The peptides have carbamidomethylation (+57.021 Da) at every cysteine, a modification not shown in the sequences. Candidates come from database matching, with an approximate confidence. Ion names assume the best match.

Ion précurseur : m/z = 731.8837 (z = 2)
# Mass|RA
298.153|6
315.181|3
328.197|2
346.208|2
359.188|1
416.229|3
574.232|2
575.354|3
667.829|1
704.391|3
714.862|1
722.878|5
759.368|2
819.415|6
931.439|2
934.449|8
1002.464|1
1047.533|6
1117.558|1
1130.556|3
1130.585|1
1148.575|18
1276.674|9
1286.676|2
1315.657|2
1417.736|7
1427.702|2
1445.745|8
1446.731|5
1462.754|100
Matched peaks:
346.21	y3 +QAK
575.35	y5 +TK
704.39	y6 +E
819.42	y7 +D
934.45	y8 +D
1047.53	y9 +I
1148.58	y10 +T
1276.67	y11 +K
315.18	b2 +WK
416.23	b3 +T
759.37	b6 +IDD
1117.56	b9 +ETK
328.20	y3-H2O
1130.56	y10-H2O
298.15	b2-NH3
722.88	prec-H2O++
1462.75	prec
Suggested sequence: WKTIDDETKQAK
Probability correct: 0.99
Competing matches: none close
Modifications: none
Intensity explained: 83%
Cleavages seen: 8 of 11
Order taken from the database: T8-K9, Q10-K12

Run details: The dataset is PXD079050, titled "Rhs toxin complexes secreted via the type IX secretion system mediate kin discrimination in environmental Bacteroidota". The sample was prepared from Chryseobacterium nematophagum. Sample details: material: culture supernatant (secreted proteins); time: overnight culture; extract: TCA precipitation. Proteolysis: trypsin. Analysis was carried out on timsTOF HT.